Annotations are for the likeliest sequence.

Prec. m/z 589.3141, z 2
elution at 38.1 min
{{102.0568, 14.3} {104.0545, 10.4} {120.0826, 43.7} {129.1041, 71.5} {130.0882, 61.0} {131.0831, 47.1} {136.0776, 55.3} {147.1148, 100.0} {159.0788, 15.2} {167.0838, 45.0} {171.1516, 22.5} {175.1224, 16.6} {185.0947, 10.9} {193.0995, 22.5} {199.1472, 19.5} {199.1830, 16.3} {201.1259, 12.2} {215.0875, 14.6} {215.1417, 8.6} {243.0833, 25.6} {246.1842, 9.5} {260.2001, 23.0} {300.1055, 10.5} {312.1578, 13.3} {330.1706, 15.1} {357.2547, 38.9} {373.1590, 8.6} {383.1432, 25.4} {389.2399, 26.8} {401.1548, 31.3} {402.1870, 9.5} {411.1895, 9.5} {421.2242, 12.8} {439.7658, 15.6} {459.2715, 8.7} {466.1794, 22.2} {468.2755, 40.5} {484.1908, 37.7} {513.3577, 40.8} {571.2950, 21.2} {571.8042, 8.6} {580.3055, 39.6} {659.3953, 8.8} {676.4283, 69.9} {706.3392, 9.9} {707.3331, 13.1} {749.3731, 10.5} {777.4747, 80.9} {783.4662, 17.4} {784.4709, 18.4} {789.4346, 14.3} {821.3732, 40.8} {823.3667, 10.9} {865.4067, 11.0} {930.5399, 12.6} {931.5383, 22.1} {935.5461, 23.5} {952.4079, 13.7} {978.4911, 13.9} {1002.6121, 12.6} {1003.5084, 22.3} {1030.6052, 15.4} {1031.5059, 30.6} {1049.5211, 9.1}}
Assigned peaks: 104.0545 immonium M | 129.1041 y1-H2O | 130.0882 y1-NH3 | 131.0831 int. GT-CO | 136.0776 immonium Y | 147.1148 y1 | 159.0788 int. GT | 215.0875 a2 | 243.0833 b2 | 260.2001 y2 | 300.1055 b3 | 357.2547 y3 | 373.1590 a4 | 383.1432 b4-H2O | 389.2399 y6++ | 401.1548 b4 | 402.1870 b7-H2O++ | 411.1895 b7++ | 421.2242 int. TYR | 439.7658 y7++ | 459.2715 y8-H2O++ | 468.2755 y8++ | 484.1908 b5-H2O | 513.3577 y4 | 580.3055 precursor-H2O++ | 659.3953 y5-NH3 | 676.4283 y5 | 777.4747 y6 | 821.3732 b7 | 935.5461 y8 | 1031.5059 b9
Peptide matches:
#1 [Gln->pyro-Glu]-QMGTTYRPLK: 0.99
Modified residues: cyclisation to pyroglutamate on the N-terminus
Calculated monoisotopic mass: 1176.5961 Da
Share of listed intensity explained: 65%
Cleavages seen: 8 of 9
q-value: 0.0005
Observed mass: 1176.614 Da
Order taken from the database: Q1-M2

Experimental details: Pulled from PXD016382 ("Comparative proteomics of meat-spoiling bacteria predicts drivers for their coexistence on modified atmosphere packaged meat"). The sample: material: bacterial cells; medium: meat simulation medium; time: exponential growth phase. The peptides come from proteins digested with trypsin. For these measurements the instrument was Q Exactive HF-X and fragmentation was done by HCD.